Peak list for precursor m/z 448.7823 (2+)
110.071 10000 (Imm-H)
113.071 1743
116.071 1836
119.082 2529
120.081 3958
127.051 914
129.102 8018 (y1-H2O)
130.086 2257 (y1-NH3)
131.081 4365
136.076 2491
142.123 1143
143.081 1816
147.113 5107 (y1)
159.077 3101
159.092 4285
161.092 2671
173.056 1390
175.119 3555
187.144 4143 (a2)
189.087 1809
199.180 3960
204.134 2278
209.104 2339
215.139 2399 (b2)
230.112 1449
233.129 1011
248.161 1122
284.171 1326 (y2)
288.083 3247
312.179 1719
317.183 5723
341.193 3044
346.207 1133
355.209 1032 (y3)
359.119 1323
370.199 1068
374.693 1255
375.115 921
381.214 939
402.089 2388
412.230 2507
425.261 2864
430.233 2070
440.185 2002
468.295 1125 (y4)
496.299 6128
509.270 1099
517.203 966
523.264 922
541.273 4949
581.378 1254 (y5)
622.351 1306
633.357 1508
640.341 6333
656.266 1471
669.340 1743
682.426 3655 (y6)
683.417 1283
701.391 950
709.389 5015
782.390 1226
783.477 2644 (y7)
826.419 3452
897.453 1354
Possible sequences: {"LTTLLAHK": "99%"}
Modified residues: none
Chemical formula: C41H73N11O11
Matched intensity: 26%
Backbone bonds with an ion: 7 of 7
Stretches of unproven order: none

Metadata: The sample originates from Rattus norvegicus. The sample: strain: BXH6 recombinant inbred; material: liver; genotype: wild type. The enzyme used for digestion was trypsin. Fragmentation was carried out by HCD, with Orbitrap Exploris 480 as the instrument.